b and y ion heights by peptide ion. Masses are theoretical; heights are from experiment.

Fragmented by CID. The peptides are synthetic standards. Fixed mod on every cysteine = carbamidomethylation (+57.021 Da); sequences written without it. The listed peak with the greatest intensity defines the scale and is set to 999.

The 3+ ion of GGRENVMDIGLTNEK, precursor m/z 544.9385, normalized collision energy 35
486.732 | 999 "b9++"
661.352 | 859 "y6+"
515.243 | 370 "b10++"
622.309 | 350 "b12++"
491.246 | 310 "y4+"
571.785 | 290 "b11++"
604.330 | 250 "y5+"
390.198 | 220 "y3+"
430.190 | 210 "b8++"
889.463 | 200 "y8+"
510.755 | 170 "y9++"
613.305 | 170 "b6+"
859.373 | 150 "b8+"
759.883 | 140 "y13++"
372.677 | 130 "b7++"
744.346 | 120 "b7+"
387.721 | 100 "y7++"
445.235 | 90 "y8++"
774.436 | 90 "y7+"
679.330 | 60 "b13++"
200.601 | 50 "b4++"
681.832 | 50 "y12++"
743.851 | 50 "b14++"
1020.503 | 50 "y9+"
514.237 | 40 "b5+"
307.156 | 30 "b6++"
331.179 | 20 "y6++"
560.289 | 20 "y10++"
1029.478 | 20 "b10+"
276.155 | 10 "y2+"
302.669 | 10 "y5++"
617.311 | 10 "y11++"
972.457 | 10 "b9+"

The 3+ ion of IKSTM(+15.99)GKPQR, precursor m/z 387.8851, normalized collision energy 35
460.735 | 999 "y8++"
524.782 | 300 "y9++"
366.695 | 210 "y6++"
381.713 | 90 "b7++"
400.230 | 80 "y3+"
242.186 | 50 "b2+"
417.219 | 30 "y7++"
200.619 | 10 "y3++"

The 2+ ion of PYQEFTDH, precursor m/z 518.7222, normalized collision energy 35
776.321 | 999 "y6+"
648.262 | 561 "y5+"
261.123 | 494 "b2+"
389.182 | 494 "b3+"
939.384 | 359 "y7+"
372.151 | 326 "y3+"
881.368 | 236 "b7+"
388.664 | 213 "y6++"
470.196 | 180 "y7++"
156.077 | 135 "y1+"
271.104 | 123 "y2+"
665.293 | 112 "b5+"
260.114 | 56 "y4++"
766.341 | 34 "b6+"
324.635 | 22 "y5++"

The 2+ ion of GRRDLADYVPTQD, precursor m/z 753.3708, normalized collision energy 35
460.204 | 999 "y4+"
784.406 | 799 "b7+"
686.852 | 440 "b12++"
1046.538 | 410 "b9+"
392.707 | 210 "b7++"
722.336 | 210 "y6+"
523.773 | 180 "b9++"
559.272 | 120 "y5+"
669.379 | 90 "b6+"
262.103 | 80 "y2+"
474.238 | 70 "b8++"
622.823 | 70 "b11++"
947.469 | 70 "b8+"
1136.511 | 70 "y10+"
485.258 | 60 "b4+"
572.299 | 60 "b10++"
724.860 | 60 "y12++"
363.151 | 50 "y3+"
370.231 | 30 "b3+"
598.342 | 30 "b5+"
646.810 | 20 "y11++"
1021.484 | 20 "y9+"
1244.638 | 20 "b11+"
1292.612 | 20 "y11+"

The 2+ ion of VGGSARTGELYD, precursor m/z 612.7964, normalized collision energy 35
928.485 | 999 "b10+"
546.278 | 989 "b11++"
815.401 | 380 "b9+"
297.108 | 360 "y2+"
528.289 | 230 "b6+"
563.262 | 220 "y11++"
464.746 | 140 "b10++"
534.751 | 110 "y10++"
697.304 | 110 "y6+"
410.192 | 100 "y3+"
853.405 | 80 "y7+"
629.337 | 70 "b7+"
924.442 | 70 "y8+"
506.241 | 60 "y9++"
539.235 | 50 "y4+"
596.256 | 50 "y5+"
686.358 | 50 "b8+"
1068.496 | 50 "y10+"
1091.548 | 40 "b11+"
1125.517 | 40 "y11+"
372.188 | 30 "b5+"
408.204 | 20 "b9++"
1011.474 | 20 "y9+"
343.683 | 10 "b8++"

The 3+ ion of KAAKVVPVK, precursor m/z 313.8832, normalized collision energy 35
343.234 | 999 "y3+"
299.208 | 538 "b6++"
406.274 | 480 "y8++"
397.268 | 423 "b8++"
399.271 | 288 "b4+"
271.176 | 230 "b3+"
442.302 | 230 "y4+"
147.113 | 154 "y1+"
221.655 | 154 "y4++"
249.674 | 115 "b5++"
498.340 | 115 "b5+"
172.121 | 96 "y3++"
200.139 | 96 "b2+"
347.734 | 77 "b7++"
370.755 | 58 "y7++"
541.371 | 38 "y5+"

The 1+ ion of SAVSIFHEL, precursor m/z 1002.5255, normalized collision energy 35
871.431 | 999 "b8+"
742.388 | 390 "b7+"
398.203 | 190 "y3+"
545.272 | 170 "y4+"
745.388 | 120 "y6+"
844.456 | 70 "y7+"
658.356 | 60 "y5+"
605.329 | 30 "b6+"
458.261 | 10 "b5+"

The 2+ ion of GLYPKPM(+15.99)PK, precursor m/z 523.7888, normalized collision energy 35
713.401 | 999 "y6+"
438.736 | 709 "y7++"
495.278 | 230 "y8++"
488.254 | 180 "y4+"
357.204 | 170 "y6++"
334.176 | 120 "b3+"
431.229 | 100 "b4+"
803.412 | 80 "b7+"
876.465 | 80 "y7+"
244.166 | 70 "y2+"
450.736 | 50 "b8++"
616.349 | 40 "y5+"
171.113 | 30 "b2+"
308.678 | 30 "y5++"
900.465 | 30 "b8+"
244.631 | 20 "y4++"
391.201 | 20 "y3+"
402.210 | 20 "b7++"
656.377 | 20 "b6+"
559.324 | 10 "b5+"

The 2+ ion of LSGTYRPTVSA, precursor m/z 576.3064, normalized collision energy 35
531.783 | 999 "b10++"
975.526 | 789 "b9+"
951.489 | 490 "y9+"
488.267 | 440 "b9++"
474.256 | 420 "y5+"
678.357 | 390 "b6+"
793.420 | 390 "y7+"
519.764 | 270 "y10++"
630.357 | 230 "y6+"
177.087 | 130 "y2+"
476.248 | 120 "y9++"
876.457 | 120 "b8+"
1038.521 | 110 "y10+"
201.123 | 100 "b2+"
359.193 | 90 "b4+"
775.410 | 90 "b7+"
894.468 | 80 "y8+"
522.256 | 60 "b5+"
276.155 | 30 "y3+"
438.732 | 30 "b8++"
315.682 | 20 "y6++"
258.145 | 10 "b3+"
447.738 | 10 "y8++"

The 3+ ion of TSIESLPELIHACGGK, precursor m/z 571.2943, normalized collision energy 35
762.398 | 999 "y14++"
705.856 | 949 "y13++"
641.335 | 749 "y12++"
541.277 | 500 "y10++"
597.819 | 200 "y11++"
805.914 | 80 "y15++"
431.214 | 70 "b4+"
189.087 | 50 "b2+"
629.282 | 30 "y6+"
631.330 | 30 "b6+"
742.366 | 30 "y7+"
1081.546 | 30 "y10+"
302.171 | 20 "b3+"
492.223 | 20 "y5+"
518.246 | 20 "b5+"
754.874 | 20 "b14++"
315.145 | 10 "y6++"
428.229 | 10 "y8++"
492.750 | 10 "y9++"
646.348 | 10 "b12++"

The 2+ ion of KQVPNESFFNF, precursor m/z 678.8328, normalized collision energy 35
1001.436 | 999 "y8+"
356.229 | 649 "b3+"
596.293 | 589 "b10++"
661.298 | 460 "y5+"
1077.536 | 420 "b9+"
930.468 | 330 "b8+"
696.367 | 240 "b6+"
280.129 | 180 "y2+"
783.400 | 170 "b7+"
574.266 | 150 "y4+"
427.198 | 130 "y3+"
539.272 | 130 "b9++"
1100.505 | 70 "y9+"
1191.579 | 70 "b10+"
567.325 | 60 "b5+"
257.161 | 30 "b2+"
790.341 | 30 "y6+"
453.282 | 20 "b4+"
465.738 | 20 "b8++"
904.384 | 20 "y7+"